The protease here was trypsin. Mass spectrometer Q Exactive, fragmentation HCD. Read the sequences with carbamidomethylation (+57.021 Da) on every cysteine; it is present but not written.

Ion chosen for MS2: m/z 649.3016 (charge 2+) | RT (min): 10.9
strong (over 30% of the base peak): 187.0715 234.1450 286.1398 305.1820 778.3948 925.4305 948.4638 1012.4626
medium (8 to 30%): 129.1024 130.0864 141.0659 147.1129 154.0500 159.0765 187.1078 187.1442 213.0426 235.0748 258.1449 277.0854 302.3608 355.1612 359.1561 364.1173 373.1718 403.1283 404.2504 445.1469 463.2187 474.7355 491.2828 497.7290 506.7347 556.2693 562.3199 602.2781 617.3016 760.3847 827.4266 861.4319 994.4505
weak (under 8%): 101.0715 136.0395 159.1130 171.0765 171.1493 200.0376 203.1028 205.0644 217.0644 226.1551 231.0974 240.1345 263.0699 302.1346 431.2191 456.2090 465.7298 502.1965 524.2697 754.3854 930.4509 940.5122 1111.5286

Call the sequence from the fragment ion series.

Precursor record: m/z 649.3016 | charge 2+ | neutral mass 1296.589 Da.

y ladder as read from the C-terminus, with water plus a proton (19.018) as the base:
y1 147.1129: +128.0951 = K
y2 234.1450: +87.0321 = S
y3 305.1820: +71.0370 = A
y4 404.2504: +99.0684 = V
y5 491.2828: +87.0324 = S
y6 562.3199: +71.0371 = A
y8 778.3948: +216.0749 = tentatively D + T, or E + S, order unknown
y9 925.4305: +147.0357 = M(+15.99)
y10 1012.4626: +87.0321 = S
y11 1111.5286: +99.0660 = V
The last y ion falls 186.07 short of MH+, which corresponds to tentatively W, or A + D, or E + G, order unknown

With a proton (1.007) as the starting point, the b ladder from the N-terminus reads:
b(n) 187.0715: +186.0642 = tentatively W, or A + D, or E + G, order unknown
b(n) 286.1398: +99.0683 = V
b(n) 373.1718: +87.0320 = S

Sequence with mass gaps: [186.0642 Da]VSM[+15.9949][216.0749 Da]ASVASK.

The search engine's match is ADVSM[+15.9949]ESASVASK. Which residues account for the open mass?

AD accounts for the 186.0642 gap (calc. 186.064).
ES accounts for the 216.0749 gap (calc. 216.075).
Calculated mass 1296.587 Da; observed 1296.589 Da.

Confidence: very strong
Peak assignments:
y8	778.39
y10	1012.46
y3	305.18
y10-CH4SO	948.46
y9	925.43
y2	234.15
b2	187.07
b3	286.14
y6	562.32
y10++	506.73
int. SM[+15.9949]	235.07
int. VS	187.11
y5	491.28
y1	147.11
y1-H2O	129.10
y9-CH4SO	861.43
b4-H2O	355.16
y9++	463.22
int. SM[+15.9949]E	364.12
y8-H2O	760.38
y4	404.25
a2	159.08
y10-CH4SO++	474.74
b4	373.17
a3	258.14
y10-H2O	994.45
parent-CH4SO++	617.30
y11++	556.27
int. M[+15.9949]E	277.09
y10-H2O++	497.73
y1-NH3	130.09
int. SM[+15.9949]-H2O	217.06
int. VS-CO	159.11
int. DVS	302.13
b5-CH4SO	456.21
y11	1111.53
b5-H2O	502.20
y11-CH4SO++	524.27
y9-CH4SO++	431.22
Another precursor seems to contribute: TEQLPKPDNEK, 2+, precursor 649.83. Ions: b2 231.10, b3 359.16, y5 602.28, y7 827.43, y8 940.51